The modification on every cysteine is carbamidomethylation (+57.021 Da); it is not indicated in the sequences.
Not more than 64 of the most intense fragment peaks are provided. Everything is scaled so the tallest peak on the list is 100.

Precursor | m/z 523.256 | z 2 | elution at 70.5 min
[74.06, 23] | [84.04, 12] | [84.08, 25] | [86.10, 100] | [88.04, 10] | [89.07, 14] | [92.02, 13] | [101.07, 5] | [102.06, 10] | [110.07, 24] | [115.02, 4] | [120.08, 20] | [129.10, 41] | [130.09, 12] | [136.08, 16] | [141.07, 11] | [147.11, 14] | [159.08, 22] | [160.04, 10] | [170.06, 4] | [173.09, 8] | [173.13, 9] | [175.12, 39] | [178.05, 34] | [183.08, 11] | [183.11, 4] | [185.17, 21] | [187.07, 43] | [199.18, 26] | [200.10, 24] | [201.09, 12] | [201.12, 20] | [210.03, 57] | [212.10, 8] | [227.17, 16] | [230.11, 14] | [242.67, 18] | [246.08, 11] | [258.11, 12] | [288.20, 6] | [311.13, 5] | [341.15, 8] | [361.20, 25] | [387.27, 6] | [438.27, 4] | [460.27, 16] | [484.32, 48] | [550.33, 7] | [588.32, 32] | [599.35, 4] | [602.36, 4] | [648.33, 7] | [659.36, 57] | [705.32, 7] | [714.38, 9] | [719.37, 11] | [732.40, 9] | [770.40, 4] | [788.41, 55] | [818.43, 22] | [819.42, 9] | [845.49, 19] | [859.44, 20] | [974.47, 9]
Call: AN[+0.9840]AEAQVWR
Est. probability: 99%
Other candidates: none found
Explained intensity: 32%; Bond coverage: 8 of 8; Stretches of unproven order: none
Annotation:
ion	m/z
y5	659.36
y6	788.41
b2	187.07
y1	175.12
y4	588.32
y2	361.20
a2	159.08
y7	859.44
y3	460.27
a3	230.11
E-H2O immonium	84.04
b3	258.11
E immonium	102.06
y8	974.47
Q immonium	101.07
y6-H2O	770.40

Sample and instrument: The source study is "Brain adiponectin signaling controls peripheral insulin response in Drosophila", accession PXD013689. The analysed material came from Drosophila melanogaster. Co-immunoprecipitation mass spectrometry was used to find endogenous interactors of the Drosophila adiponectin receptor (AdipoR). Myc-tagged AdipoR was pulled down with anti-Myc beads from larvae that express it ubiquitously. Wild-type larvae and larvae expressing an unrelated Myc-tagged seven-pass membrane protein (Smo-myc) served as negative controls, and co-expression with human adiponectin served as a positive control, each in triplicate. The sample: material: whole larvae lysate; extract: anti-Myc immunoprecipitation. Cleaved with trypsin. Which instrument? Q Exactive.